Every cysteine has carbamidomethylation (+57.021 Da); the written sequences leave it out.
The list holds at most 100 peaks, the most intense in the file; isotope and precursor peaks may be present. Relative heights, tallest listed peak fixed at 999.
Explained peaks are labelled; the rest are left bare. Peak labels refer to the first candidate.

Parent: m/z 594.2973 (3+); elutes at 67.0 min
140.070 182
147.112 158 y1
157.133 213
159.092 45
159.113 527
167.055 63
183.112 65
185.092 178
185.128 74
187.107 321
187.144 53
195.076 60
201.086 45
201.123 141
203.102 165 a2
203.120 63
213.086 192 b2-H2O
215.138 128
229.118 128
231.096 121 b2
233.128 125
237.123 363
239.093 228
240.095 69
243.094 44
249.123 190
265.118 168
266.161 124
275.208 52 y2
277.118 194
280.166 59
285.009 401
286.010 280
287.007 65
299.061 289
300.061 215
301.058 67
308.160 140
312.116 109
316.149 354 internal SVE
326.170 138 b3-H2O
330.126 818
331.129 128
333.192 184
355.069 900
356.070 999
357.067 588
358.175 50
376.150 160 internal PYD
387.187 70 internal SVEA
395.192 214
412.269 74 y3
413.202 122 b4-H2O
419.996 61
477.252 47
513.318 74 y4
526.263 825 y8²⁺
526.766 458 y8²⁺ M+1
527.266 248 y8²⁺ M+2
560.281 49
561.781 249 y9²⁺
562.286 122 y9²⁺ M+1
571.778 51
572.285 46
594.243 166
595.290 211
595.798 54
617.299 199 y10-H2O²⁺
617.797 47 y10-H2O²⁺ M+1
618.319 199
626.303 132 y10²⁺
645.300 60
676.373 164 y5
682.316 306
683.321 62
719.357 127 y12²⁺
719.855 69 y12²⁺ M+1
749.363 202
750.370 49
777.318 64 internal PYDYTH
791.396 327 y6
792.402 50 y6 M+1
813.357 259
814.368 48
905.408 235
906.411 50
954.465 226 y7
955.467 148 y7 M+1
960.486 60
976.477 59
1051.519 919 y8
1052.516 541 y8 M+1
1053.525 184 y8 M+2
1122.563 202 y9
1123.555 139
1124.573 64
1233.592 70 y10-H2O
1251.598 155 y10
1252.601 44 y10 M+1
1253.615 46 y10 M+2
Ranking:
#1 ETISVEAPYDYTHKK - firm
Mods: none | Calculated mass: 1779.8679 Da | Backbone bonds with an ion: 12 of 14 | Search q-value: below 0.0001 | From protein: Elongation factor G 2 (fusA2, Q6MP77)

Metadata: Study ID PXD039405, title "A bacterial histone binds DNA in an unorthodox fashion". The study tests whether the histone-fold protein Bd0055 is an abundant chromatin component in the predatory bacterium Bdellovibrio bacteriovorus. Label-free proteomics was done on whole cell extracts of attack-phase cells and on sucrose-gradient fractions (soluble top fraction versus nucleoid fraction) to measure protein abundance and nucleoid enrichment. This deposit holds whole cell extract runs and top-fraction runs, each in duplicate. The sample: organism: Bdellovibrio bacteriovorus; material: cells; extract: whole cell extract; method: Q Exactive, HCD, 120 min gradient. Cleaved with trypsin. Fragmentation by HCD.